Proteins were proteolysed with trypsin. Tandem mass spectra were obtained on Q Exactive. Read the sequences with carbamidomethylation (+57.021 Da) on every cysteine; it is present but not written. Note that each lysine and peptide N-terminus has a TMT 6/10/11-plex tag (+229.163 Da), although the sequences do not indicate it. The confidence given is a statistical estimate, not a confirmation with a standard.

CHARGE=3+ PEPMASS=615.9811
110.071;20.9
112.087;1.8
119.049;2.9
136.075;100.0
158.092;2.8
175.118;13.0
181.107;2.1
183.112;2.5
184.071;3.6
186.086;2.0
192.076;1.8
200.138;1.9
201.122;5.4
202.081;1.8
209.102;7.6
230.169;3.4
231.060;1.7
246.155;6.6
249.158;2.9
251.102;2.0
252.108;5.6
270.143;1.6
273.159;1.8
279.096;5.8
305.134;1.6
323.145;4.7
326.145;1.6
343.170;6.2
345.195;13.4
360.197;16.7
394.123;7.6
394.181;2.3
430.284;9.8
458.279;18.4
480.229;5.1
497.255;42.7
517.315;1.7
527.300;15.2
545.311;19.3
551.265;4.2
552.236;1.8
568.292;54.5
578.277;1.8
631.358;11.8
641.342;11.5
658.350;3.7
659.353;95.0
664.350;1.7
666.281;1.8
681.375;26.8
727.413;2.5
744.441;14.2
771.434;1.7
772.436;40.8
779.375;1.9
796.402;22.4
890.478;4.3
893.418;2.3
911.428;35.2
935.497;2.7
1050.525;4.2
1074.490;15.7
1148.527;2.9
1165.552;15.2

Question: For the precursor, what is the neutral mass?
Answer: Neutral mass: 1844.921 Da; formula: (m/z − 1.00728) × 3.

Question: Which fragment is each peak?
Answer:
y1 +R	175.118
y2 +A	246.155
y3 +N	360.197
y4 +H	497.255
y5 +A	568.292
y6 +I	681.375
y7 +D	796.402
y8 +D	911.428
y9 +Y	1074.490
b1 +D	345.195
b2 +I	458.279
b3 +S	545.311
b4 +N	659.353
b5 +L	772.436
b6 +Y	935.497
b7 +D	1050.525
b8 +D	1165.552
y1-NH3	158.092
y3-NH3	343.170
y4-NH3	480.229
y5-NH3	551.265
y6-NH3	664.350
y7-NH3	779.375
y8-H2O	893.418
b3-H2O	527.300
b4-H2O	641.342
b8-NH3	1148.527
a2	430.284
a3	517.315
a4	631.358
a5	744.441
internal AH-CO	181.107
internal IS-H2O	183.112
internal SN-H2O	184.071
internal NA	186.086
internal IS	201.122
internal SN	202.081
internal AH	209.102
internal DD	231.060
internal YD-CO	251.102
internal HN	252.108
internal YD	279.096
internal AHN	323.145
internal YDD	394.123
internal AHNA	394.181
imm H	110.071
imm R-NH3	112.087
imm Y	136.075
cleaved tag	230.169

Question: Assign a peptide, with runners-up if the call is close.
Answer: DISNLYDDIAHNAR 99%

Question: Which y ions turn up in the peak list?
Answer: y1, y2, y3, y4, y5, y6, y7, y8 and y9.